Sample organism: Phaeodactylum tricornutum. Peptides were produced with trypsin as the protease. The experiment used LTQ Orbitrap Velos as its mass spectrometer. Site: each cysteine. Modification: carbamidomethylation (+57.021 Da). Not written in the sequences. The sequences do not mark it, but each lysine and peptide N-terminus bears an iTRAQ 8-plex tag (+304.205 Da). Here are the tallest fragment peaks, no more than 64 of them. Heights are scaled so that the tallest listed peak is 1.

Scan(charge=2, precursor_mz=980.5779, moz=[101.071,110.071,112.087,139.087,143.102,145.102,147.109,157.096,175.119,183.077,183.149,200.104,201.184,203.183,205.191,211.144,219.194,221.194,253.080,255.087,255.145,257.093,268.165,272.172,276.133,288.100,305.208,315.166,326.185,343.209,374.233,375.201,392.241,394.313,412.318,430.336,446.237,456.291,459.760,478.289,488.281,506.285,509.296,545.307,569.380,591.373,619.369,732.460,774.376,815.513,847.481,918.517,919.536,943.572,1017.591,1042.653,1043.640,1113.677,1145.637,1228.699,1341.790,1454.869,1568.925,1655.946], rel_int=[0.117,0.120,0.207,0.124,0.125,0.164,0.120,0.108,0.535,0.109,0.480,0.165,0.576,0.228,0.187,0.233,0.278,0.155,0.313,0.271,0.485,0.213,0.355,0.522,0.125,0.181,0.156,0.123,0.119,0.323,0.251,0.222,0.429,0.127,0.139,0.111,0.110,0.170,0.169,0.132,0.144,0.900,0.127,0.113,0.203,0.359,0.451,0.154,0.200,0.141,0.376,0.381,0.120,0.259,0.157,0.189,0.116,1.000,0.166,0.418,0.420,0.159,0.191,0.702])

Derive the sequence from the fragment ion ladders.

A neutral mass of 1959.141 Da follows from the precursor at m/z 980.5779 with charge 2+.

y ladder, read from the C-terminal end, beginning with water plus a proton (19.018):
y1 175.119: +156.101 = R
y2 272.172: +97.053 = P
y3 343.209: +71.037 = A
y4 456.291: +113.082 = L/I
y5 569.380: +113.089 = L/I
y7 815.513: +246.133 = a gap consistent with F + V
y8 943.572: +128.059 = Q
y9 1042.653: +99.081 = V
y10 1113.677: +71.024 = A
y11 1228.699: +115.022 = D
y12 1341.790: +113.091 = L/I
y13 1454.869: +113.079 = L/I
y14 1568.925: +114.056 = N
Gap from the last y ion to MH+: 391.22 = S with the terminal +304.21

b series, reading in from the N-terminus, initial value a proton (1.007):
b1 392.241: +391.234 = S with the terminal +304.21
b2 506.285: +114.044 = N
b3 619.369: +113.084 = L/I
b4 732.460: +113.091 = L/I
b5 847.481: +115.021 = D
b6 918.517: +71.036 = A
b7 1017.591: +99.074 = V
b8 1145.637: +128.046 = Q

Result: SNLLDAVQ[246.133 Da]LLAPR, incomplete where a mass is shown. I and L are not distinguished.

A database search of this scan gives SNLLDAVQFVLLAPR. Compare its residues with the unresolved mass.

FV weighs 246.137, for the gap of 246.133.
Calculated mass 1959.146 Da; observed 1959.141 Da.

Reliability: confident
Explained peaks:
m/z 175.119: y1
m/z 272.172: y2
m/z 343.209: y3
m/z 456.291: y4
m/z 569.380: y5
m/z 815.513: y7
m/z 943.572: y8
m/z 1042.653: y9
m/z 1113.677: y10
m/z 1228.699: y11
m/z 1341.790: y12
m/z 1454.869: y13
m/z 1568.925: y14
m/z 392.241: b1
m/z 506.285: b2
m/z 619.369: b3
m/z 732.460: b4
m/z 847.481: b5
m/z 918.517: b6
m/z 1017.591: b7
m/z 1145.637: b8
m/z 255.145: y2-NH3
m/z 326.185: y3-NH3
m/z 488.281: b2-H2O
m/z 478.289: a2
m/z 591.373: a3
m/z 276.133: QF internal
m/z 375.201: VQF internal
m/z 446.237: AVQF internal
m/z 101.071: imm Q
m/z 112.087: imm R-NH3